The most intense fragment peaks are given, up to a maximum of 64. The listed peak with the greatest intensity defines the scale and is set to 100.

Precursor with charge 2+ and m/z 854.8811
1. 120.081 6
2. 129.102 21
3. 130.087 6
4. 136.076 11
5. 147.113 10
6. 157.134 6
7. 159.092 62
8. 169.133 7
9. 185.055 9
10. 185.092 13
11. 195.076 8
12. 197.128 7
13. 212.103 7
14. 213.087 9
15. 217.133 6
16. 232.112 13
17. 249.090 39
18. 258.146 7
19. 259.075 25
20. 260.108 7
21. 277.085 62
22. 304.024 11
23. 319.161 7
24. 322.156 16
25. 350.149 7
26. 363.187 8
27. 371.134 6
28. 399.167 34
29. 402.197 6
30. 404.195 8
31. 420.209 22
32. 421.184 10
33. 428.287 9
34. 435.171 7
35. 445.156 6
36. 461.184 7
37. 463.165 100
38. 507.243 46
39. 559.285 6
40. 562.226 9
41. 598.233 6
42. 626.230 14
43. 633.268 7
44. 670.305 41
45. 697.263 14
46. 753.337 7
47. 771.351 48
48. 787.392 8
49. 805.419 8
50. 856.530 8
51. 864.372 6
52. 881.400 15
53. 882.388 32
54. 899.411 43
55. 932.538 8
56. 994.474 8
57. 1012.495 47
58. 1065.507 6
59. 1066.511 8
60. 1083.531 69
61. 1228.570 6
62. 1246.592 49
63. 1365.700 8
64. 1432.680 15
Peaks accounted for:
mz,ion
147.113,y1 +K
363.187,y3 +SE
420.209,y4 +G
507.243,y5 +S
670.305,y6 +Y
771.351,y7 +T
899.411,y8 +Q
1012.495,y9 +I
1083.531,y10 +A
1246.592,y11 +Y
1432.680,y12 +W
277.085,b2 +M(+15.99)E
463.165,b3 +W
626.230,b4 +Y
697.263,b5 +A
129.102,y1-H2O
130.087,y1-NH3
258.146,y2-H2O
402.197,y4-H2O
753.337,y7-H2O
881.400,y8-H2O
882.388,y8-NH3
1066.511,y10-NH3
213.087,b2-CH4SO
259.075,b2-H2O
399.167,b3-CH4SO
445.156,b3-H2O
562.226,b4-CH4SO
633.268,b5-CH4SO
249.090,a2
435.171,a3
598.233,a4
322.156,int WY-CO
350.149,int WY
421.184,int WYA
136.076,Y immonium
159.092,W immonium
Sequence: M(+15.99)EWYAIQTYSGSEK (confidence 0.99)
Elemental formula: C76H109N17O26S
Precursor error: +1.5 ppm
Intensity explained: 82%
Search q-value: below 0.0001
Protein match: Transcription termination/antitermination protein NusG (nusG, A0AAI8QHF4)
Location: 1-14
Observed mass: 1707.748 Da

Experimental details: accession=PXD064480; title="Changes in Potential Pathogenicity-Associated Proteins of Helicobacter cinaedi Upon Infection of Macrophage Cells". Source organism: Helicobacter cinaedi CCUG 18818 = ATCC BAA-847. Sample conditions: strain: ATCC BAA-847. Protease for the digest: trypsin. Acquisition was done on Q Exactive HF.